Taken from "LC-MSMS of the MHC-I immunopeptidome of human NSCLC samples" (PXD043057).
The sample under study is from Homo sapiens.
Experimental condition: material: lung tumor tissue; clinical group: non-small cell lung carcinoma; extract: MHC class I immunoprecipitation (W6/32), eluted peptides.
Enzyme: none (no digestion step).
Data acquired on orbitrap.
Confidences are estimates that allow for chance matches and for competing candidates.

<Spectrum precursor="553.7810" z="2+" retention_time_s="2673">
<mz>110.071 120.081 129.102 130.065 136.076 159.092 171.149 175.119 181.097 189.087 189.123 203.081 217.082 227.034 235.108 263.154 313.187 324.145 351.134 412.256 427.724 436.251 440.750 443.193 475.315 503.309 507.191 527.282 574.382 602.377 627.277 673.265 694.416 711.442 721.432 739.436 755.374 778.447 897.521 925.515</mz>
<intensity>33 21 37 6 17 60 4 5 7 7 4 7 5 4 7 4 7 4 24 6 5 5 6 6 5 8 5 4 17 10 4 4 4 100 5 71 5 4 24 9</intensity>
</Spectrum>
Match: M[Oxidation]PFDPSKVVA
Match confidence: good
PTMs: oxidation on M1
Mass error: -0.3 ppm
Intensity explained: 11%
Bonds covered: 3 of 9
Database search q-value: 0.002
Organism: Homo sapiens
Measured neutral mass: 1105.547 Da
Order not shown by the fragments: M1-D4, S6-V8, V9-A10
Interpreted peaks: y2 at 189.123 | y5 at 503.309 | b4 at 507.191 | b2-64 at 181.097 | b4-64 at 443.193 | b6-64 at 627.277 | b6-18 at 673.265 | b7-64 at 755.374 | immonium F at 120.081